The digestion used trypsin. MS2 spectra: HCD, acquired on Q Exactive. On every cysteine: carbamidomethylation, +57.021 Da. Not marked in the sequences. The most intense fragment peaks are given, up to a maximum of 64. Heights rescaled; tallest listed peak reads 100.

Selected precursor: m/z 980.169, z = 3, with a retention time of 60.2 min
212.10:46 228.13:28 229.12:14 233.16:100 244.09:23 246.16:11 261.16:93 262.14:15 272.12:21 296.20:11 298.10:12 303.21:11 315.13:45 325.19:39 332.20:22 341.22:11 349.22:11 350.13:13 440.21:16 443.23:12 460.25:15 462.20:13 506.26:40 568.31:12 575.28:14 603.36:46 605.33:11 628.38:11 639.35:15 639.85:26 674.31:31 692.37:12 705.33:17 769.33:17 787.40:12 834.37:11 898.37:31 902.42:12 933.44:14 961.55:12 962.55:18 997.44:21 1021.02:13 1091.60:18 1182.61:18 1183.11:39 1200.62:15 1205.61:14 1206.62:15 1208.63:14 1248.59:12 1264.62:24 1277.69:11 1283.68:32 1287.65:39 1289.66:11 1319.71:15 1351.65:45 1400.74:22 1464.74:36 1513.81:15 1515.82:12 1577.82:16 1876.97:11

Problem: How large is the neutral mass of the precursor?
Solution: Evaluating 3 × (m/z − 1.00728) gives 2937.485 Da.

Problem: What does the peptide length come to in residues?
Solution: It contains 25 residues.

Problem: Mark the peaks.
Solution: {"y2 +KR": 303.21, "y5 +EM[Oxidation]I": 692.37, "y10": 1264.62, "y11 +S": 1351.65, "y12 +L": 1464.74, "y13 +I": 1577.82, "y16 +ADI": 1876.97, "y20++": 1182.61, "b2 +LF": 261.16, "b3 +A": 332.20, "b4 +Q": 460.25, "b5 +D": 575.28, "b11": 1248.59, "y5-CH4SO": 628.38, "y10-CH4SO": 1200.62, "y11-CH4SO": 1287.65, "y12-CH4SO": 1400.74, "y13-CH4SO": 1513.81, "b4-NH3": 443.23, "a2": 233.16, "internal-AQD": 315.13, "internal-PNL": 325.19, "internal-YAD": 350.13, "internal-DPNL": 440.21, "internal-FAQD": 462.20, "internal-PNLYAD": 674.31, "y20++ isotope": 1183.11}

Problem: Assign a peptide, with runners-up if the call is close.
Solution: LFAQDPNLYADIILSSEENIEM[Oxidation]IKR (secure)

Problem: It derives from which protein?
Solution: T-protein (tyrA, B6EGC4), residues 295 to 319.

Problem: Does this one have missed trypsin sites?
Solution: Yes, 1; the enzyme did not cut after K24.

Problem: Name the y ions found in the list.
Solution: y2, y5, y10, y11, y12, y13, y16 and y20.

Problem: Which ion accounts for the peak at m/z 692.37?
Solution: m/z 692.37 is due to y5, that is, the last 5 residues (EMIKR), charge 1+.